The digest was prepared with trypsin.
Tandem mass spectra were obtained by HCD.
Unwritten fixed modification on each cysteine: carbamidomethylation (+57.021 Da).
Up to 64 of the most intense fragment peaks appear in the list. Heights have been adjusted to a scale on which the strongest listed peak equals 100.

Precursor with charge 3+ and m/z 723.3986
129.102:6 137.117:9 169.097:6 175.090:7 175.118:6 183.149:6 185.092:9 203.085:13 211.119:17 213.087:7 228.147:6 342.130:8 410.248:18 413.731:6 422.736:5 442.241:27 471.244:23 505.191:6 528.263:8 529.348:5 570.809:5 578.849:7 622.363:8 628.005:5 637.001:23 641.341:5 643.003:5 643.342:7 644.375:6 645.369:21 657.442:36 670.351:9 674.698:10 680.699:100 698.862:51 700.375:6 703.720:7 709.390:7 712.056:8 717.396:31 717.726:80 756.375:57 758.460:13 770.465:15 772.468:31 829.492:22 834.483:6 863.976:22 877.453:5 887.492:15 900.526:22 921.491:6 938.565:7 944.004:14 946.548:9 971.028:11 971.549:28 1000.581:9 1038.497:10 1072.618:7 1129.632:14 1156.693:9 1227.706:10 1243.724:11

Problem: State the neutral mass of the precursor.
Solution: With 1.00728 as the proton mass, (m/z − 1.00728) × 3 = 2167.174 Da.

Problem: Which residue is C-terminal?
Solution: K (lysine).

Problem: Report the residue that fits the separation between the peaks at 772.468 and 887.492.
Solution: The distance between the peaks is 115.024, which fits the residue mass of aspartate (D), 115.027.

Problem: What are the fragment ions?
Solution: y5 = 657.442; y6 = 772.468; y7 = 887.492; y8 = 1000.581; y10 = 1227.706; y14 2+ = 863.976; y15 2+ = 921.491; y16 2+ = 971.028; b2 = 228.147; b4 = 442.241; b6 = 670.351; b7 2+ = 413.731; b8 2+ = 471.244; b9 2+ = 528.263; b12 2+ = 698.862; b13 2+ = 756.375; y1-H2O = 129.102; b2-NH3 = 211.119; b9-NH3 = 1038.497; prec-H2O 3+ = 717.396; prec-NH3 3+ = 717.726

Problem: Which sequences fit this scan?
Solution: ARVDVERDNLLDDLQRLK 99%